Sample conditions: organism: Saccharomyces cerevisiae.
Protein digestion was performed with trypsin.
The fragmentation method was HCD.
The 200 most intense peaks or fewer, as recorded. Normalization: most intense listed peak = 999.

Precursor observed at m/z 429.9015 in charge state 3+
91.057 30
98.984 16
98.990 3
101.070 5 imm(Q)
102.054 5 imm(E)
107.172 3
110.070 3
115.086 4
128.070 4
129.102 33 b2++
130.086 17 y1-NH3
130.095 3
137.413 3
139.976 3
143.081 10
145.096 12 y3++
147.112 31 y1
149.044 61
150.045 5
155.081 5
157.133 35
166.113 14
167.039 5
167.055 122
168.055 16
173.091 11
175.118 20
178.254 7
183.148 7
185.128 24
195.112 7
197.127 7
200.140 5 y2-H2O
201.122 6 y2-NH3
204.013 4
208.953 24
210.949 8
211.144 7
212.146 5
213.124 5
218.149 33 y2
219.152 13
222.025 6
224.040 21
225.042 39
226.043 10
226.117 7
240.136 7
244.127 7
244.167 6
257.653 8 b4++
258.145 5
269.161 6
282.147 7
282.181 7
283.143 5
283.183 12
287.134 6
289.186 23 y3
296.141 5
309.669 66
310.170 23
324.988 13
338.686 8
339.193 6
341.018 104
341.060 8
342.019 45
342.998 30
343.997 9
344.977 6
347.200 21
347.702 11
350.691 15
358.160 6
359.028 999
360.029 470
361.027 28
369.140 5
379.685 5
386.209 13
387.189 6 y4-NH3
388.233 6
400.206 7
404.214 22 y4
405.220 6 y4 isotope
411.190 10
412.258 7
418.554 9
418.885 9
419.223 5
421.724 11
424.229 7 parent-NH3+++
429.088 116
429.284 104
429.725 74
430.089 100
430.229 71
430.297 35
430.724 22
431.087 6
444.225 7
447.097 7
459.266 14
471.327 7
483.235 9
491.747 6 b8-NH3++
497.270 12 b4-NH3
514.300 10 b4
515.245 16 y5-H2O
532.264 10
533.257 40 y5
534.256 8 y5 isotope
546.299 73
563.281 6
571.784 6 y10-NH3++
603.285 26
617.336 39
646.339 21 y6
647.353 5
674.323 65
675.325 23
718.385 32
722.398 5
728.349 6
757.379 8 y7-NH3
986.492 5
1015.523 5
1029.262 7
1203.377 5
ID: KKEQQLEDAAK (0.90)
Mods: none
Theoretical neutral mass: 1286.6830 Da
Precursor mass error: -0.3 ppm
Share of listed intensity explained: 9%
Backbone bonds with an ion: 8 of 10
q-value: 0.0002
Neutral mass: 1286.683 Da
Order taken from the database: E3-Q4
Probable second peptide in the scan: AATASANVR (2+, m/z 430.73): 143.081 b2, 175.118 y1, 244.127 b3, 388.233 y3, 459.266 y4, 546.299 y5, 617.336 y6, 718.385 y7